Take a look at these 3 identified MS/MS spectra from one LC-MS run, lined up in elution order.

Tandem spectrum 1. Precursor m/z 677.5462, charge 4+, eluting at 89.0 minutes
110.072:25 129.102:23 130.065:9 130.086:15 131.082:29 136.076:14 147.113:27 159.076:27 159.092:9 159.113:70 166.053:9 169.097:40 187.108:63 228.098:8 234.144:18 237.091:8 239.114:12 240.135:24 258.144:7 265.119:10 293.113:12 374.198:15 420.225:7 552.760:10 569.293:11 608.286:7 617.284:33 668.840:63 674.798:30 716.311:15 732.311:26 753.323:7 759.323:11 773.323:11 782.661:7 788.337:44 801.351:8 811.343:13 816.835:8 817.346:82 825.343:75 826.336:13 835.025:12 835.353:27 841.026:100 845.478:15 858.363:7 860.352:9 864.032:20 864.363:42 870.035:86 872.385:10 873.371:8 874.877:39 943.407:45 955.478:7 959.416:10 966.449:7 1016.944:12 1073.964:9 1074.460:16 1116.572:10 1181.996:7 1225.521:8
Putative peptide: VSASSENFHVGEN(+0.98)DENQDRGNWSK
Est. probability: 99%
Modified residues: deamidation on N13
Elemental formula: C111H163N35O45
Mass error: +0.5 ppm
Explained intensity: 73%
Bond coverage: 18 of 23
From protein: Sodium- and chloride-dependent neutral and basic amino acid transporter B(0+) (SLC6A14, Q9UN76)
Explained peaks: y1+ (147.113), y2+ (234.144), y3+ (420.225), y6++ (374.198), y9++ (552.760), y10++ (617.284), y11++ (674.798), y12++ (732.311), y14++ (825.343), y15++ (874.877), y16++ (943.407), y17++ (1016.944), y18++ (1073.964), y18+++ (716.311), y19+++ (759.323), y20++ (1181.996), y20+++ (788.337), y21++ (1225.521), y21+++ (817.346), y22+++ (841.026), y23+++ (870.035), b2+ (187.108), b3+ (258.144), b9+ (959.416), y1-H2O+ (129.102), y1-NH3+ (130.086), y14-NH3++ (816.835), b2-H2O+ (169.097), b3-H2O+ (240.135), a2+ (159.113), internal SA-CO (131.082), internal SA (159.076), immonium H (110.072), immonium W (159.092), y18++ 13C (1074.460)

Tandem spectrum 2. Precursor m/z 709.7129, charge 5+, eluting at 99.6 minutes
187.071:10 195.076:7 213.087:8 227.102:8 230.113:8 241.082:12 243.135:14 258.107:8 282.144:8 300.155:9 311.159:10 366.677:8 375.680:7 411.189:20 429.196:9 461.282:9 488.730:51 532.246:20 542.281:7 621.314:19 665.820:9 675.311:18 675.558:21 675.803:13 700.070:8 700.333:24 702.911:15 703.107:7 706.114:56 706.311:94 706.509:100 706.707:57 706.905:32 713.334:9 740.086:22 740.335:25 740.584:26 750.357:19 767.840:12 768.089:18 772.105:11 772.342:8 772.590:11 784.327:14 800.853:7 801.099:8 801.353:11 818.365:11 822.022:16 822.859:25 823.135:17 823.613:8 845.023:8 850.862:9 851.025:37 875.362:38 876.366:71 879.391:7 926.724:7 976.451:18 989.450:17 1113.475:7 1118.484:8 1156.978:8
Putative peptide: QESDQC(+57.02)VMEVSDRRNC(+57.02)GYPGISPEEC(+57.02)ASRK
Est. probability: 90%
Modified residues: carbamidomethylation on C6, carbamidomethylation on C16 and carbamidomethylation on C26
Elemental formula: C140H226N46O54S4
Mass error: +1.3 ppm
Explained intensity: 45%
Bond coverage: 8 of 29
From protein: Trefoil factor 2 (TFF2, Q03403)
Explained peaks: y4+ (461.282), y5+ (621.314), y5++ (311.159), y6+ (750.357), y6++ (375.680), y7+ (879.391), y8+ (976.451), y8++ (488.730), y9++ (532.246), y12++ (665.820), b2+ (258.107), y6-H2O++ (366.677), b2-NH3+ (241.082), a2+ (230.113), precursor-H2O^5 (706.114), precursor-NH3^5 (706.311), internal DRRN (542.281), precursor-NH3^5 13C (706.509), precursor-NH3^5 13C2 (706.707), precursor-NH3^5 13C3 (706.905)

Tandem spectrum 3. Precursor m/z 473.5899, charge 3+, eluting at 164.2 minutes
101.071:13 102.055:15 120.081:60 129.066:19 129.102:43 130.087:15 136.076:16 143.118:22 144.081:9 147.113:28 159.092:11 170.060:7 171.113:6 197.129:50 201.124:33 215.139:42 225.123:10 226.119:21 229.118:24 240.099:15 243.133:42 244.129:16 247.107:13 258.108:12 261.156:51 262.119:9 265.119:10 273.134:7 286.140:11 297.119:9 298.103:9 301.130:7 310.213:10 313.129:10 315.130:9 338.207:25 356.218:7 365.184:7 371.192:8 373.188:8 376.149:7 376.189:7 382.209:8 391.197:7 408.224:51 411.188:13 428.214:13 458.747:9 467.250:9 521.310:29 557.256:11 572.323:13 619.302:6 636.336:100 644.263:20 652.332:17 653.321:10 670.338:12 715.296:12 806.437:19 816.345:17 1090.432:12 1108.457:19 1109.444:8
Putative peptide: EIIEQGIDLFNK
Est. probability: 99%
Modified residues: none
Elemental formula: C64H103N15O21
Mass error: +1.8 ppm
Explained intensity: 70%
Bond coverage: 9 of 11
From protein: Brefeldin A-inhibited guanine nucleotide-exchange protein 1 (ARFGEF1, Q9Y6D6)
Explained peaks: y1+ (147.113), y2+ (261.156), y3+ (408.224), y4+ (521.310), y5+ (636.336), y7+ (806.437), b2+ (243.133), b3+ (356.218), b6+ (670.338), y1-H2O+ (129.102), y1-NH3+ (130.087), y2-NH3+ (244.129), y3-NH3+ (391.197), y5-NH3+ (619.302), y8-H2O++ (458.747), b2-H2O+ (225.123), b3-H2O+ (338.207), b4-H2O+ (467.250), b6-H2O+ (652.332), b6-NH3+ (653.321), a1+ (102.055), a2+ (215.139), internal GI-CO (143.118), internal GI (171.113), internal ID-CO (201.124), internal ID (229.118), internal EQ-H2O (240.099), internal EQ (258.108), internal FN (262.119), internal GID (286.140), internal EQG-H2O (297.119), internal EQG (315.130), internal IEQ (371.192), internal DLF (376.189), internal IEQG (428.214), immonium Q (101.071), immonium F (120.081)

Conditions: This one is from Homo sapiens. Conditions of this sample: material: colorectal tissue, microdissected cells (FFPE); clinical group: cancer. The peptides result from digestion with trypsin. MS/MS fragmentation: HCD.